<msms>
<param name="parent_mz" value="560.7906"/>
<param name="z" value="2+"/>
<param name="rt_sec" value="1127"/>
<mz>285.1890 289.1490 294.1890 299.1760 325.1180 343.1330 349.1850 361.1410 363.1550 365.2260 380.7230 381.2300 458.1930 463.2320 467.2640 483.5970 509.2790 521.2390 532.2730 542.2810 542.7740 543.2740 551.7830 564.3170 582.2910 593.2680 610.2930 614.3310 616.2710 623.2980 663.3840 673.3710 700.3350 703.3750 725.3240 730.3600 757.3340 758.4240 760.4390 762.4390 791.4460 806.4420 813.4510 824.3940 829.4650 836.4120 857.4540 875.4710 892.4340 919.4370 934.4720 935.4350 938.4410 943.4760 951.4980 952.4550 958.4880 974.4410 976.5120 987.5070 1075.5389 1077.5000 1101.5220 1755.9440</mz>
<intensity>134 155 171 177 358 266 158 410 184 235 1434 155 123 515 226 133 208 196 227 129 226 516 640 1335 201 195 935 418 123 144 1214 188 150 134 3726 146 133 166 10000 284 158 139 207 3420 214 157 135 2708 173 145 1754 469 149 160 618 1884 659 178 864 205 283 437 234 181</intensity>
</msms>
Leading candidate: GSTDPVAQAFK (confidence 99%)
Mods: none; Formula: C49H77N13O17; Bond coverage: 7 of 10; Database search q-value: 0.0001; Observed mass: 1119.567 Da; Order not fixed by the main ion series: A7-F10
Marked peaks: 361.1410 = b4, 380.7230 = y7++, 458.1930 = b5, 467.2640 = internal-PVAQA, 532.2730 = y10++, 551.7830 = parent-H2O++, 564.3170 = y5, 610.2930 = b7-H2O, 614.3310 = internal-PVAQAF, 663.3840 = y6, 760.4390 = y7, 857.4540 = y8-H2O, 875.4710 = y8, 958.4880 = y9-H2O, 974.4410 = b10, 976.5120 = y9
Likely interfering peptide: GIQVDFNSSR, 2+, precursor 561.78. Ions: 349.1850 = y3, 725.3240 = y6, 824.3940 = y7, 952.4550 = y8

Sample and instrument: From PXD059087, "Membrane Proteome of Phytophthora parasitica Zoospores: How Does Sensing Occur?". The specimen is from Phytophthora nicotianae. Conditions of this sample: material: zoospore flagella membrane fraction; time: zoospore stage; medium: V8 liquid medium, then 2% water agar for 7 days, zoospores released in water; extract: membrane-enriched (Mem-PER), SDS-PAGE gel band in-gel tryptic digest. The proteins underwent trypsin digestion. Mass spectrometer: timsTOF Pro.